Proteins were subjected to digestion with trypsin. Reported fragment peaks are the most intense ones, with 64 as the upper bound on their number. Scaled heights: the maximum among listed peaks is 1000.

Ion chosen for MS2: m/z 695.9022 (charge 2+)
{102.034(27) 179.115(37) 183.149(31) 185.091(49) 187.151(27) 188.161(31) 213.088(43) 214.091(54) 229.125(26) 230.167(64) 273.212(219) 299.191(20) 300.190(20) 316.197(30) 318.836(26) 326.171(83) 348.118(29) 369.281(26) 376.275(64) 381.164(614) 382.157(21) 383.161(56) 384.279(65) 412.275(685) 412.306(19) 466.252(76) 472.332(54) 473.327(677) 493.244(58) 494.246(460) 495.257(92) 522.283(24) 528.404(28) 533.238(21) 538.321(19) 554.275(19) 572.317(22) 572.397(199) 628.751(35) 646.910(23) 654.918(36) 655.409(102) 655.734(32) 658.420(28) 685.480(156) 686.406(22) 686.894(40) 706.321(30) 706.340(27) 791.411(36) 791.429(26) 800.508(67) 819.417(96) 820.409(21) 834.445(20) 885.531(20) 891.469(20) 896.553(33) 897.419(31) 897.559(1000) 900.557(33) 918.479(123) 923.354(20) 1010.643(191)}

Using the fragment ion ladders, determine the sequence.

The precursor, m/z 695.9022 with charge state 2+, has neutral mass 1389.790 Da.

From a start of water plus a proton (19.018), the y ions read from the C-terminal end:
y1 376.275: +357.257 = K(+229.16)
y2 473.327: +97.052 = P
y3 572.397: +99.070 = V
y4 685.480: +113.083 = L/I
y5 800.508: +115.028 = D
y6 897.559: +97.051 = P
y7 1010.643: +113.084 = L/I
From the end of the y ladder to the whole peptide (MH+): 380.15 = C(+47.98) with the terminal +229.16

b ladder, starting at 1.007 for a proton, read from the N-terminus:
b1 381.164: +380.157 = C(+47.98) with the terminal +229.16
b2 494.246: +113.082 = L/I
b4 706.321: +212.075 = perhaps D + P (order unknown)
b5 819.417: +113.096 = L/I
b6 918.479: +99.062 = V
Taking water and the last b ion from MH+ leaves 454.31 = perhaps K(+229.16) + P (order unknown)

The peptide [TMT6plex]-C[Trioxidation]LPDIVPK[TMT6plex] is the match, with a theoretical mass of 1389.794 Da. The ladders do not distinguish L from I.

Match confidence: 90%
Fragment assignments: 376.275 (y1 +K[TMT6plex]), 473.327 (y2 +P), 572.397 (y3 +V), 685.480 (y4 +I), 800.508 (y5 +D), 897.559 (y6 +P), 1010.643 (y7 +L), 381.164 (b1 +[TMT6plex]-C[Trioxidation]), 494.246 (b2 +L), 706.321 (b4 +PD), 819.417 (b5 +I), 918.479 (b6 +V), 466.252 (a2), 791.411 (a5), 686.894 (precursor-H2O^2), 185.091 (internal-PD-CO), 213.088 (internal-PD), 326.171 (internal-LPD)